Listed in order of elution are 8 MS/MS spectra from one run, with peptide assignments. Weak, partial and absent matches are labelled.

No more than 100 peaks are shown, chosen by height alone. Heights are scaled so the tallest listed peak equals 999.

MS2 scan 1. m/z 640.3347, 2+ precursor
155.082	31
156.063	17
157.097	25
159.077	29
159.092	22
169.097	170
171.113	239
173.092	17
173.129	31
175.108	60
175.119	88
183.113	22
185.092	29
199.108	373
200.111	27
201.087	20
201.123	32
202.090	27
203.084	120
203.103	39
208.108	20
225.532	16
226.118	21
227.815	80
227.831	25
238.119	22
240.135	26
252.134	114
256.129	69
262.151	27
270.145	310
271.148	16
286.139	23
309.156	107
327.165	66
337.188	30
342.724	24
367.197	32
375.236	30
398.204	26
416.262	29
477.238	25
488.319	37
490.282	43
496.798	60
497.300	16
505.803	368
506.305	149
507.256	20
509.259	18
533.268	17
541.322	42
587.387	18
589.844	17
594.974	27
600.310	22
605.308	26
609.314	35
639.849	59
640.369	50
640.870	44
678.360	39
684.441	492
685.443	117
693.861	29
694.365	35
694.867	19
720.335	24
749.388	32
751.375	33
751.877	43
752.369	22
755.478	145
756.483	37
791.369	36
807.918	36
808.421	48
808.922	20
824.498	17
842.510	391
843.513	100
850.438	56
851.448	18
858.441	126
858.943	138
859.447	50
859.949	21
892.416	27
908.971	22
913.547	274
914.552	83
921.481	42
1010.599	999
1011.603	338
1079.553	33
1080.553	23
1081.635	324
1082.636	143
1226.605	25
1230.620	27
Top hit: VTSAATAFDLQR (0.90)
Modifications: none
Error: -1.5 ppm
Intensity explained: 10%
Bonds covered: 7 of 11
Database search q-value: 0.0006
Neutral mass: 1278.655 Da
Peaks accounted for:
ion	m/z
a2	173.129
y1	175.119
b2-H2O	183.113
b2	201.123
b3-H2O	270.145
b3-H2O M+1	271.148
y3	416.262
y5	678.360
b8	749.388
y7	850.438
y7 M+1	851.448
y8	921.481
y10	1079.553
y10 M+1	1080.553
Another precursor seems to contribute: TPAPASAPVLLSR/2 at m/z 640.37, with b2 199.108, y2 262.151, b4 367.197, y3 375.236, y4 488.319, y5 587.387, y6 684.441, y7 755.478, y8 842.510, y9 913.547, y10 1010.599, y11 1081.635

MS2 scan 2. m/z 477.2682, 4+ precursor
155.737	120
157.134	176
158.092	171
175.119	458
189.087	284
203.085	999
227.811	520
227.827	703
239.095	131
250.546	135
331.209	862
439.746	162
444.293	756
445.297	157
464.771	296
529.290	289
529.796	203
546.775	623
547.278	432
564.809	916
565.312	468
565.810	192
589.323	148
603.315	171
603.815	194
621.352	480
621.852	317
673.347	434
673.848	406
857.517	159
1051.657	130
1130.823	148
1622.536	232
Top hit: DTSLRVPHGEIGTVIGVR (0.90)
Modifications: none
Error: +0.3 ppm
Intensity explained: 42%
Bonds covered: 5 of 17
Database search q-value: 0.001
Neutral mass: 1905.044 Da
Peaks accounted for:
ion	m/z
y1-NH3	158.092
y1	175.119
a2	189.087
y3	331.209
y4	444.293
y4 M+1	445.297
b10++	546.775
b10++ M+1	547.278
b11++	603.315
b11++ M+1	603.815
b13-H2O++	673.347
b13-H2O++ M+1	673.848

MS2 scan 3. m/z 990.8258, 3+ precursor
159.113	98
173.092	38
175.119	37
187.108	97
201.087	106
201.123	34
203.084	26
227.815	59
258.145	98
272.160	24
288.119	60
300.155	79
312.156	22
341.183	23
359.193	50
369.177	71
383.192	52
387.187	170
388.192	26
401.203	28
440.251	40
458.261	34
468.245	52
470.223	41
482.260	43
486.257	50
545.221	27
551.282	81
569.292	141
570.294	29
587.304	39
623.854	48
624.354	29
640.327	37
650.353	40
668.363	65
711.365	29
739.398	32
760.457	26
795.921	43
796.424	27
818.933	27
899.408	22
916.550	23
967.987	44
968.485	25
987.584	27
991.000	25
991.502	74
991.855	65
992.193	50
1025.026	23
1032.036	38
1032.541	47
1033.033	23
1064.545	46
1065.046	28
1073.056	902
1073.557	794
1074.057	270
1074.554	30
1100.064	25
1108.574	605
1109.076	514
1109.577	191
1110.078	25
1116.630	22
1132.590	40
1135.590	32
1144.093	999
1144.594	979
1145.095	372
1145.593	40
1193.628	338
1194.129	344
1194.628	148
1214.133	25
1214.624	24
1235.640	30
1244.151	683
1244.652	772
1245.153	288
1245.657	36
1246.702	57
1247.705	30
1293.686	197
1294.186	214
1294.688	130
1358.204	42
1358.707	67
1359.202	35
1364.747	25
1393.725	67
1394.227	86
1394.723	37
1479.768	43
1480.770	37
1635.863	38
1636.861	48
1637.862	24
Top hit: TADAGEYSLGQELGVDTFEAGVKVDVTAK (0.90)
Modifications: none
Error: +1.7 ppm
Intensity explained: 5%
Bonds covered: 11 of 28
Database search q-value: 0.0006
Neutral mass: 2969.456 Da
Peaks accounted for:
ion	m/z
b2	173.092
y2-NH3	201.123
y5-H2O++	258.145
b3	288.119
b6	545.221
y7	760.457
y9	916.550
y10	987.584
y20++	1032.036
y20++ M+1	1032.541
y20++ M+2	1033.033
y11	1116.630
y13	1364.747
y14	1479.768
y14 M+1	1480.770
y16	1635.863
y16 M+1	1636.861
y16 M+2	1637.862

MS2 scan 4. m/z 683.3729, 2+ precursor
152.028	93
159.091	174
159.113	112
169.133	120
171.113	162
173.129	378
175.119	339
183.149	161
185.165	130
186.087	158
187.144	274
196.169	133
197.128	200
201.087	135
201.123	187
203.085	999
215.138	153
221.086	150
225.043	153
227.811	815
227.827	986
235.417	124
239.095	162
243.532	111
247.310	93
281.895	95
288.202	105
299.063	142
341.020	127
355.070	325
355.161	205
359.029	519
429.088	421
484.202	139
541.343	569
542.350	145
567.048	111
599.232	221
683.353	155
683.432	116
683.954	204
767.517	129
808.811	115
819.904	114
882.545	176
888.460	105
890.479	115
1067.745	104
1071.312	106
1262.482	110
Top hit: [Gln->pyro-Glu]-QTAAEDLIPLVGR (0.90)
Modifications: cyclisation to pyroglutamate on the N-terminus
Error: +0.9 ppm
Intensity explained: 17%
Bonds covered: 5 of 12
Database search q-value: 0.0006
Neutral mass: 1364.731 Da
Peaks accounted for:
ion	m/z
y1	175.119
b4	355.161
b5	484.202
y5	541.343
y5 M+1	542.350
b6	599.232
y7	767.517
y8	882.545

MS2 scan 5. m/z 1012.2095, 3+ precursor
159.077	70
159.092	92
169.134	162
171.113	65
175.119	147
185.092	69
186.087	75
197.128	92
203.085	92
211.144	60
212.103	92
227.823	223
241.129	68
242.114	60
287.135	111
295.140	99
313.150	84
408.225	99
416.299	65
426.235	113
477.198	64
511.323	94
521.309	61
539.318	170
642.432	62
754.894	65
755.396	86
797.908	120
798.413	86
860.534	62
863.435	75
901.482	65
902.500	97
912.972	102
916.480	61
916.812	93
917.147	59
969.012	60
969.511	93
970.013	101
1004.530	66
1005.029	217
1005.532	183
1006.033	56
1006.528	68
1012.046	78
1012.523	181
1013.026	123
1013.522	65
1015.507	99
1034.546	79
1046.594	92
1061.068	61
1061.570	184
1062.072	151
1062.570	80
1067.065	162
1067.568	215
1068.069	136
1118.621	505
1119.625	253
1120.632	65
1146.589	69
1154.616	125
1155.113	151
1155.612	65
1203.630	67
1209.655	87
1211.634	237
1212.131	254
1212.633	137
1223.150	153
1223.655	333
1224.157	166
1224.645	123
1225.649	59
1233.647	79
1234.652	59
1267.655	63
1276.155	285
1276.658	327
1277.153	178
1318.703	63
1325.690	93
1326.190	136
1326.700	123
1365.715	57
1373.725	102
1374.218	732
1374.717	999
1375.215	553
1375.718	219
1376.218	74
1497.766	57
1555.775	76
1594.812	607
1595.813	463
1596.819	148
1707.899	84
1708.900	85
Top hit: LGVDTVFGLPGGTILPTYDPLFETDKIR (0.99)
Modifications: none
Error: +0.1 ppm
Intensity explained: 45%
Bonds covered: 10 of 27
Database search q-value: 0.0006
Neutral mass: 3033.607 Da
Peaks accounted for:
ion	m/z
b2	171.113
y1	175.119
int(PGG)	212.103
int(PGGT)	313.150
y3	416.299
int(PGGTI)	426.235
int(PTYD)	477.198
int(PGGTIL)	539.318
y13++	797.908
y13++ M+1	798.413
b9	902.500
y19++	1067.065
y19++ M+1	1067.568
y19++ M+2	1068.069
y9	1118.621
y9 M+1	1119.625
y9 M+2	1120.632
y10	1233.647
y10 M+1	1234.652
b26++	1374.218
b26++ M+1	1374.717
b26++ M+2	1375.215
b26++ M+3	1375.718
y12	1497.766
y13	1594.812
y13 M+1	1595.813
y13 M+2	1596.819
y14	1707.899
y14 M+1	1708.900

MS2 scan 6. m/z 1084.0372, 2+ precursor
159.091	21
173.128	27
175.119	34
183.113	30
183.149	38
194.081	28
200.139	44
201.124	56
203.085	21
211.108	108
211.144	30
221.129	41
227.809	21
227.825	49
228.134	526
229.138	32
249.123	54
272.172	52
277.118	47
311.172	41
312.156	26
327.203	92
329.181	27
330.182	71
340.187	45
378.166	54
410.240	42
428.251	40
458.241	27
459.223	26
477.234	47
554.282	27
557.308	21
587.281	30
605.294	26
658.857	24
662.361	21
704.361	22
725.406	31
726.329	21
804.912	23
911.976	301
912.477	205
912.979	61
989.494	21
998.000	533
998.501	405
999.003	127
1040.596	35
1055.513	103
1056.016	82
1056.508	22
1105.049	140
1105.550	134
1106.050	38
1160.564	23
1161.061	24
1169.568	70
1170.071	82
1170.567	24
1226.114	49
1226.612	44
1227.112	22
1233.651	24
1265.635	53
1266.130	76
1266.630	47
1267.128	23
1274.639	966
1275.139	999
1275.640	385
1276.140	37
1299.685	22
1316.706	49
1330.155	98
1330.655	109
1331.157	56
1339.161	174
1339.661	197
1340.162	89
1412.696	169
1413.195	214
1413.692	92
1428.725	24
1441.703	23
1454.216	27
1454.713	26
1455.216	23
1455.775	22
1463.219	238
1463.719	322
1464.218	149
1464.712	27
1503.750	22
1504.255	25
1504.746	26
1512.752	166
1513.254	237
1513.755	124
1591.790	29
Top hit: YAEDMWNAVLAAGIPYNLR (0.60)
Neutral mass: 2166.060 Da
Peaks accounted for:
ion	m/z
imm W	159.091
y1	175.119
y5	662.361
Another precursor seems to contribute: VQVTFEPLEVDGDTIYEFENAITGGRVPR/3 at m/z 1084.55, with b2 228.134, y2 272.172, b3 327.203, b4 428.251, b6 704.361, y10 1040.596, y12 1316.706

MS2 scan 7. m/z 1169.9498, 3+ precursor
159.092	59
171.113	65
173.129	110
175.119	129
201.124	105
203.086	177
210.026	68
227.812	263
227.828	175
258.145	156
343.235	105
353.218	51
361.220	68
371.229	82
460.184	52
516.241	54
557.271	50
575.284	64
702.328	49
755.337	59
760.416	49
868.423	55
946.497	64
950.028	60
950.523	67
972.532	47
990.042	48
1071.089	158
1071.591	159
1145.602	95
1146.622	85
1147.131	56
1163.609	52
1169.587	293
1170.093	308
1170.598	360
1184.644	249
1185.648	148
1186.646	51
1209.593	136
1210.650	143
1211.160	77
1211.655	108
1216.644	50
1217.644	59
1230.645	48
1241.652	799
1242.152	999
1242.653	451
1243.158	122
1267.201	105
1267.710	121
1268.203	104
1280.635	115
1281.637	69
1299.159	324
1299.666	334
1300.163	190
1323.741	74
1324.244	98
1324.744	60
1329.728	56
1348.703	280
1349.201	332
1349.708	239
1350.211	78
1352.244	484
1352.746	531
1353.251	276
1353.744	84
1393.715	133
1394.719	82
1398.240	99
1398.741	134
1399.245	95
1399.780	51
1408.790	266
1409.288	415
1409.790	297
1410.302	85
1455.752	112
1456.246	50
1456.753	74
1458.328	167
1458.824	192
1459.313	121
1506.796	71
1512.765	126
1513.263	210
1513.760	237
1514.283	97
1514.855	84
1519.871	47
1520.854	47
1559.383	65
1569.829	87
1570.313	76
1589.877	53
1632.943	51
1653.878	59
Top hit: SIGLLNDVVDPEDLEAAGEALADRIASFAPLAVR (0.90)
Modifications: none
Error: +0.5 ppm
Intensity explained: 44%
Bonds covered: 12 of 33
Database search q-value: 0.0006
Neutral mass: 3506.828 Da
Peaks accounted for:
ion	m/z
a2	173.129
y1	175.119
b2	201.124
b3	258.145
a4	343.235
b4-H2O	353.218
b4	371.229
y19++	950.028
y19++ M+1	950.523
y21++	1071.089
y21++ M+1	1071.591
y24++	1241.652
y24++ M+1	1242.152
y24++ M+2	1242.653
y24++ M+3	1243.158
b25-NH3++	1280.635
y25++	1299.159
y25++ M+1	1299.666
y25++ M+2	1300.163
y26++	1348.703
y26++ M+1	1349.201
y26++ M+2	1349.708
y26++ M+3	1350.211
y27++	1398.240
y27++ M+1	1398.741
y27++ M+2	1399.245
y28++	1455.752
y28++ M+1	1456.246
y28++ M+2	1456.753
y29++	1512.765
y29++ M+1	1513.263
y29++ M+2	1513.760

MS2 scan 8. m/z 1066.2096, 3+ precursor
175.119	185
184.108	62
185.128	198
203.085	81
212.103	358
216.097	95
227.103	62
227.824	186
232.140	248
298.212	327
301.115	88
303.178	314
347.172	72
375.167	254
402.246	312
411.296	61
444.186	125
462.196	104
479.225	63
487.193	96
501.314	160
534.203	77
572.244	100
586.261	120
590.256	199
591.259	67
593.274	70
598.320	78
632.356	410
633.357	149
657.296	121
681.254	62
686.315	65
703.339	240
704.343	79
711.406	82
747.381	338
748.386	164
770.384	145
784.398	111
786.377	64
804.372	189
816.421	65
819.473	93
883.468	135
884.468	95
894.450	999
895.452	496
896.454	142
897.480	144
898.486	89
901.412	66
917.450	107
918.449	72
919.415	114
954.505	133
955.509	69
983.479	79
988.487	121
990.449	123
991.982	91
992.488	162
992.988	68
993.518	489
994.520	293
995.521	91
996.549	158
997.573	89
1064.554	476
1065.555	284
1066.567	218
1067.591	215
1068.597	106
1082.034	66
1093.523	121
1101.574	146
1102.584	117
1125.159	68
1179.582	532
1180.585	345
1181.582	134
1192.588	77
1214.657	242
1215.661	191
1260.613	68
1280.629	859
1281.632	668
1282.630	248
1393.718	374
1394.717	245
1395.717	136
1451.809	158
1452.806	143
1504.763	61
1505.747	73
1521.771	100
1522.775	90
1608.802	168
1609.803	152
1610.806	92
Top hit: IALIDGQWVAFPNYSQLTDAVFDMVVAGR (0.99)
Modifications: none
Error: +0.2 ppm
Intensity explained: 75%
Bonds covered: 22 of 28
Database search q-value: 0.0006
Neutral mass: 3195.607 Da
Peaks accounted for:
ion	m/z
y1	175.119
int(PN-CO)	184.108
b2	185.128
int(PN)	212.103
int(SQ)	216.097
y2	232.140
b3	298.212
int(DGQ)	301.115
y3	303.178
int(PNY)	375.167
y4	402.246
b4	411.296
int(PNYS)	462.196
int(DGQW)	487.193
y5	501.314
int(PNYSQ)	590.256
int(PNYSQ) M+1	591.259
y6	632.356
y6 M+1	633.357
int(PNYSQL)	703.339
int(PNYSQL) M+1	704.343
b7	711.406
y7	747.381
y7 M+1	748.386
y8	894.450
y8 M+1	895.452
y8 M+2	896.454
b8	897.480
b8 M+1	898.486
y18-NH3++	983.479
y18++	991.982
y18++ M+1	992.488
y18++ M+2	992.988
y9	993.518
y9 M+1	994.520
y9 M+2	995.521
b9	996.549
y10	1064.554
y10 M+1	1065.555
y10 M+2	1066.567
y11	1179.582
y11 M+1	1180.585
y11 M+2	1181.582
b11	1214.657
b11 M+1	1215.661
y12	1280.629
y12 M+1	1281.632
y12 M+2	1282.630
y13	1393.718
y13 M+1	1394.717
y13 M+2	1395.717
y14	1521.771
y14 M+1	1522.775
y15	1608.802
y15 M+1	1609.803
y15 M+2	1610.806

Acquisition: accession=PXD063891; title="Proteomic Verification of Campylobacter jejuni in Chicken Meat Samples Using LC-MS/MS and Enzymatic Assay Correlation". Experimental condition: material: bacterial colonies isolated from retail chicken meat; medium: selective agar, microaerobic, 37 °C; extract: whole-cell lysate, in-gel trypsin digest. Proteins were digested with trypsin. Analysis was carried out on Orbitrap Exploris 240.